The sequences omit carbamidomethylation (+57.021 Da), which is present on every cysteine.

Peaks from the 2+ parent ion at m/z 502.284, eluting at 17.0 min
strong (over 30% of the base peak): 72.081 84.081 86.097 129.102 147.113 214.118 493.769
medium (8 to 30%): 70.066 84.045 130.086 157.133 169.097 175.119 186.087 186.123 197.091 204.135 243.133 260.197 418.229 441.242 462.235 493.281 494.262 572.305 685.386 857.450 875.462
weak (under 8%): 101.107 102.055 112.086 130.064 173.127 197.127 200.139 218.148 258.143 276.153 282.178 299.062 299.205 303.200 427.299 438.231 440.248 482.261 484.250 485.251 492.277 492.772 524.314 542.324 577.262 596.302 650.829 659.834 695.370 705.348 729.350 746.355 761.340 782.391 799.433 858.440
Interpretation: KGLKDWEK
How sure: 99%
Other candidates: none found
Modifications: none
Formula: C46H74N12O13
Monoisotopic mass: 1002.5498 Da
Intensity explained: 56%
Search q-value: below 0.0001
Source protein: Adenylosuccinate synthetase isozyme 1 (Adss1, P28650)
Neutral mass: 1002.553 Da
Stretches of unproven order: none
Explained peaks: 129.102 is y1-H2O | 84.081 is immonium K-NH3 | 147.113 is y1 | 86.097 is immonium L/I | 493.769 is prec-NH3(2+) | 130.086 is y1-NH3 | 875.462 is y7 | 462.235 is y3 | 493.281 is prec-H2O(2+) | 169.097 is b2-NH3 | 857.450 is b7 | 84.045 is immonium E-H2O | 186.123 is b2 | 577.262 is y4 | 299.205 is b3 | 258.143 is y2-H2O | 438.231 is y7(2+) | 524.314 is b5-H2O | 705.348 is y5 | 102.055 is immonium E | 276.153 is y2 | 542.324 is b5 | 101.107 is a1 | 858.440 is y7-NH3 | 427.299 is b4 | 282.178 is b3-NH3

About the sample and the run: Organism of origin: Mus musculus. Tissue proteins run briefly into an SDS-PAGE gel, single band excised, trypsin digested; label-free shotgun LC-MS/MS on a Q Exactive HF; Mascot search against mouse SwissProt. Proteins were proteolysed with trypsin. Peptides were fragmented with HCD and the spectra were recorded on Q Exactive HF.